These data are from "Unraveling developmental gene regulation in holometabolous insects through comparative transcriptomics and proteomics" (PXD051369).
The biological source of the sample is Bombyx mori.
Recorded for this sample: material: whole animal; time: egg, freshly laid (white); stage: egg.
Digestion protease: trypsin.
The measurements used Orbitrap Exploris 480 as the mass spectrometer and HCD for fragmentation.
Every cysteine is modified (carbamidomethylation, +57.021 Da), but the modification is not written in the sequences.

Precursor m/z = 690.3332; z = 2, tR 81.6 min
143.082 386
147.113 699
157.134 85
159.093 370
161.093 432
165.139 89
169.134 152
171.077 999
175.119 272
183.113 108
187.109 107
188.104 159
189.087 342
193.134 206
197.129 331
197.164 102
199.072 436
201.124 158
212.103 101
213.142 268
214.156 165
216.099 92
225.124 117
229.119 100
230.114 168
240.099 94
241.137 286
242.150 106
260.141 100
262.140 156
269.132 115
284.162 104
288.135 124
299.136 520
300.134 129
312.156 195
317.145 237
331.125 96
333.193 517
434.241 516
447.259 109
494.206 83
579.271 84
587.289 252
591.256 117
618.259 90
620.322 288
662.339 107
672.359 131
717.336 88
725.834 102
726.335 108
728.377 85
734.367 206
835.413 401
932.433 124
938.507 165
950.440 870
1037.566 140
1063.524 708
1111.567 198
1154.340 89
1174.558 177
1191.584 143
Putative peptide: STQLDTNWTWK, 99%
Calculated monoisotopic mass: 1378.6517 Da | Error: +0.1 ppm | Explained intensity: 63% | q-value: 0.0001 | From protein: Arf-GAP domain-containing protein (101746692, A0A8R1WJT7) | Location: 66-76 | Species: Bombyx mori | Residues the ladder does not order: S1-T2
Labelled peaks: y1 = 147.113, y2 = 333.193, y3 = 434.241, y4 = 620.322, y5 = 734.367, y6 = 835.413, y7 = 950.440, y8 = 1063.524, y9 = 1191.584, b2 = 189.087, b3 = 317.145, y5-NH3 = 717.336, y7-H2O = 932.433, y9-NH3 = 1174.558, y9-H2O++ = 587.289, b2-H2O = 171.077, b3-H2O = 299.136, a2 = 161.093, internal-TN-CO = 188.104, internal-LD-CO = 201.124, internal-TQ-H2O = 212.103, internal-QL-CO = 214.156, internal-TN = 216.099, internal-LD = 229.119, internal-TQ = 230.114, internal-QL = 242.150, internal-WT-CO = 260.141, internal-WT = 288.135, internal-DTN = 331.125, imm W = 159.093